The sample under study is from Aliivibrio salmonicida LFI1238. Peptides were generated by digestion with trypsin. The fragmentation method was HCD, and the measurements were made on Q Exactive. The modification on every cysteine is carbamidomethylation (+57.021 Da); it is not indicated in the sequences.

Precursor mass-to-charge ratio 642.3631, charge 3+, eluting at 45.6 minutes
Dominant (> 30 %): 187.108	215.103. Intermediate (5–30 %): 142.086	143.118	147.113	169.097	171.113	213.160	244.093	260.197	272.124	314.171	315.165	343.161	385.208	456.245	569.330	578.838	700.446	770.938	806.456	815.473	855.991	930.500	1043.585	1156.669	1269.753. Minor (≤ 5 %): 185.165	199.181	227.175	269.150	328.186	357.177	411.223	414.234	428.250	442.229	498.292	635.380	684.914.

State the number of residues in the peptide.
Length: 18 residues.

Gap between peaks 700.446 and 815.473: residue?
The step is 115.027; aspartate (D) has residue mass 115.027 and matches it.

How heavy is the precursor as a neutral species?
That works out to 1924.067 Da: (m/z − 1.00728) × 3.

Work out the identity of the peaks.
a2 = 187.11, b2 = 215.10, y9 = 1043.59, y10 = 1156.67, y8 = 930.50, int. VAGD = 343.16, b3 = 314.17, y6 = 700.45, y15²⁺ = 806.46, int. AGD = 244.09, int. GDV = 272.12, y7 = 815.47, y11 = 1269.75, y14²⁺ = 770.94, b4 = 385.21, y16²⁺ = 855.99, int. VA = 171.11, int. VA-CO = 143.12, y1 = 147.11, y2 = 260.20, int. VL = 213.16, y10²⁺ = 578.84, y11²⁺ = 635.38, int. LL-CO = 199.18, y12²⁺ = 684.91, int. LL = 227.18, a5 = 414.23, b5 = 442.23, int. VL-CO = 185.17, int. DVL = 328.19

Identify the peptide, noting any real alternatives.
DVVAGDVLLLDDGRVQLK
Est. probability: 99%